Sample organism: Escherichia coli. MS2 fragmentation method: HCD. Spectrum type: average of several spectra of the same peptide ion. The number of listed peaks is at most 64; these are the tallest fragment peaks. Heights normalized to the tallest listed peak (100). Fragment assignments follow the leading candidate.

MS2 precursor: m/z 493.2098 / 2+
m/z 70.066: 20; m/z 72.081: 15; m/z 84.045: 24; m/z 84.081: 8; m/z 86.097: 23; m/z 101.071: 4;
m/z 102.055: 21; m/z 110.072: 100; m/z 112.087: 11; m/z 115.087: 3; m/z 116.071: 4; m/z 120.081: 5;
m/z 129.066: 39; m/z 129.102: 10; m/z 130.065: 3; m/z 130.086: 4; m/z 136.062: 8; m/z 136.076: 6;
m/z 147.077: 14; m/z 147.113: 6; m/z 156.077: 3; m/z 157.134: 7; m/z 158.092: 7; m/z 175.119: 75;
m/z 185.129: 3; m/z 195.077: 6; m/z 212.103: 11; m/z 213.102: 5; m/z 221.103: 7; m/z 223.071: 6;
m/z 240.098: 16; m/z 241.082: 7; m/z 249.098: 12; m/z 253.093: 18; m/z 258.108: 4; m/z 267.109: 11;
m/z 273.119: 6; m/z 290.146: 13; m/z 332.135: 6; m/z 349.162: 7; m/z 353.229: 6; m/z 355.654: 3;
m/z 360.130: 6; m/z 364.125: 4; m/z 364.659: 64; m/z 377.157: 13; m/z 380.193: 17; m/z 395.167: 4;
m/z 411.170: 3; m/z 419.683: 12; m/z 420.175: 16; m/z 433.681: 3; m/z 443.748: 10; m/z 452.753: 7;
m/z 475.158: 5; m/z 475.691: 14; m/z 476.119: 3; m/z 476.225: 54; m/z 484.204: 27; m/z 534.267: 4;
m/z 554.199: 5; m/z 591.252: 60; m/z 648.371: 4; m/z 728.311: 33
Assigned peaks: [(84.05, "Imm-E-18"), (101.07, "Imm-Q"), (102.06, "a1"), (110.07, "Imm-H"), (112.09, "Imm-R-17"), (158.09, "y1-17"), (175.12, "y1"), (240.10, "b2-18"), (241.08, "b2-17"), (253.09, "internal HD"), (258.11, "b2"), (273.12, "y2-17"), (290.15, "y2"), (355.65, "y5-18^2"), (364.66, "y5^2"), (377.16, "b3-18"), (395.17, "b3"), (419.68, "y6-18^2"), (420.18, "y6-17^2"), (476.23, "y3"), (484.20, "p-18^2"), (554.20, "internal HDWD"), (591.25, "y4"), (728.31, "y5")]
Candidate peptides: {"EQHDWDR": 0.99}
PTMs: none
Calculated mass: 984.4050 Da
Protein: T-protein (tyrA, P07023)
Organism: Escherichia coli
Order not shown by the fragments: E1-Q2